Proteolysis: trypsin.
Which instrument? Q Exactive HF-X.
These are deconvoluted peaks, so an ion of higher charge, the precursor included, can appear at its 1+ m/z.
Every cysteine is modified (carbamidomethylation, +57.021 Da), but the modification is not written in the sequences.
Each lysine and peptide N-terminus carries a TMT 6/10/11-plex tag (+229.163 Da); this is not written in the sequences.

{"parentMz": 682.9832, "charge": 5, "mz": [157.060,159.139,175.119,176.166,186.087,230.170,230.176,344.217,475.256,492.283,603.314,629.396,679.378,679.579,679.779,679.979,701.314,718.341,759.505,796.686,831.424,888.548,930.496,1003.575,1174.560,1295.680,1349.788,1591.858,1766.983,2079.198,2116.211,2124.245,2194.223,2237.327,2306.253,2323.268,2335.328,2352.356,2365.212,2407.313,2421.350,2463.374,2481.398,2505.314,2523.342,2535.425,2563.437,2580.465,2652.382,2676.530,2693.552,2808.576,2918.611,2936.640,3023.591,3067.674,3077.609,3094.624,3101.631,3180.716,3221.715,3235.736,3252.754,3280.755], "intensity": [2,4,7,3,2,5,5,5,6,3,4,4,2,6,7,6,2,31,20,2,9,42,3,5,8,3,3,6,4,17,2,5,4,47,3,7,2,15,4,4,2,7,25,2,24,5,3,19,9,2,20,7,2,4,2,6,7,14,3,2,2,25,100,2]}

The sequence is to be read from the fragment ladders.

The precursor sits at m/z 682.9832 with charge 5+, so the neutral mass is 3409.880 Da.

The y-ion series, read from the C-terminus, with a start of 19.018 (water plus a proton):
y1 175.119: +156.101 = R
y? 759.505: +584.386 = an unread stretch
y? 888.548: +129.043 = E
y? 1003.575: +115.027 = D
y? 1295.680: +292.105 = maybe E + Y; order not shown
y? 1766.983: +471.303 = maybe K(+229.16) + N; order not shown
y? 2124.245: +357.262 = K(+229.16)
y? 2237.327: +113.082 = L/I
y? 2352.356: +115.029 = D
y? 2481.398: +129.042 = E
y? 2580.465: +99.067 = V
y? 2693.552: +113.087 = L/I
y? 2808.576: +115.024 = D
y? 2936.640: +128.064 = Q
y? 3067.674: +131.034 = M
Gap between the last y ion and the whole peptide (MH+): 343.21 = N with the terminal +229.16

Start at 1.007 (a proton) and follow the b series from the N-terminus:
b1 344.217: +343.210 = N with the terminal +229.16
b2 475.256: +131.039 = M
b3 603.314: +128.058 = Q
b4 718.341: +115.027 = D
b5 831.424: +113.083 = L/I
b6 930.496: +99.072 = V
b8 1174.560: +244.064 = maybe D + E; order not shown
b? 2116.211: +941.651 = an unread stretch
b? 2523.342: +407.131 = an unread stretch
b? 2652.382: +129.040 = E

Result: NMQDLVEDLK(471.303 Da)(292.105 Da)DE(584.386 Da)R, incomplete where a mass is shown. L is written for L/I.

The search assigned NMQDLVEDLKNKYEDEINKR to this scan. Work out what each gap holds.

Gap 471.303 -> NK[+229.1629] (471.301)
Gap 292.105 -> YE (292.106)
Gap 584.386 -> INK[+229.1629] (584.385)
Total: 3409.869 Da calculated, 3409.880 Da from the precursor.

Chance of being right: 0.99
Annotated peaks:
mz,ion
175.12,y_1
759.51,y_4
888.55,y_5
1003.58,y_6
1295.68,y_8
1766.98,y_10
2124.25,y_11
2237.33,y_12
2352.36,y_13
2481.40,y_14
2580.47,y_15
2693.55,y_16
2808.58,y_17
2936.64,y_18
3067.67,y_19
344.22,b_1
475.26,b_2
603.31,b_3
718.34,b_4
831.42,b_5
930.50,b_6
1174.56,b_8
2116.21,b_12
2523.34,b_15
2652.38,b_16
629.40,y_3-NH3
2335.33,y_13-NH3
2463.37,y_14-H2O
2563.44,y_15-NH3
2676.53,y_16-NH3
2918.61,y_18-H2O
701.31,b_4-NH3
2505.31,b_15-H2O
679.38,precursor-H2O^5
679.58,precursor-NH3^5
230.17,tag ion
679.78,precursor-NH3^5+i
679.98,precursor-NH3^5+2i